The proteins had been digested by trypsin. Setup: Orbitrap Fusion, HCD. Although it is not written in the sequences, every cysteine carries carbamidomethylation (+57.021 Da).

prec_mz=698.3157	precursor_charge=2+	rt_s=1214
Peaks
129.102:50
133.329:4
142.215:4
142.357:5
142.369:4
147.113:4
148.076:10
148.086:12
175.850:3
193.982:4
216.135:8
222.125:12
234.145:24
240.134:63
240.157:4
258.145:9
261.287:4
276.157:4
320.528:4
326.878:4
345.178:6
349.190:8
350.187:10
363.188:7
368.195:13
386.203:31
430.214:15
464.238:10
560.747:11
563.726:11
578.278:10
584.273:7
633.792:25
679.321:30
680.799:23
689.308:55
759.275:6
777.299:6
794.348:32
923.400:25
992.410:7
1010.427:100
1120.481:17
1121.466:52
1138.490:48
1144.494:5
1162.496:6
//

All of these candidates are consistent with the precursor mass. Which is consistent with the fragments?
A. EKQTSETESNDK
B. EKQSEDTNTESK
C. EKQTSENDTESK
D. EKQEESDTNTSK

Option B. Matched ions (b and y): 6 for A, 14 for B, 10 for C and 8 for D.

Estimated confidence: 99%
Peak assignments: 147.113 y1; 234.145 y2; 363.188 y3; 464.238 y4; 578.278 y5; 679.321 y6; 794.348 y7; 923.400 y8; 1010.427 y9; 1138.490 y10; 633.792 y11++; 258.145 b2; 386.203 b3; 1162.496 b10; 129.102 y1-H2O; 216.135 y2-H2O; 345.178 y3-H2O; 992.410 y9-H2O; 1120.481 y10-H2O; 1121.466 y10-NH3; 560.747 y10-H2O++; 240.134 b2-H2O; 368.195 b3-H2O; 584.273 b5-H2O; 1144.494 b10-H2O; 689.308 precursor-H2O++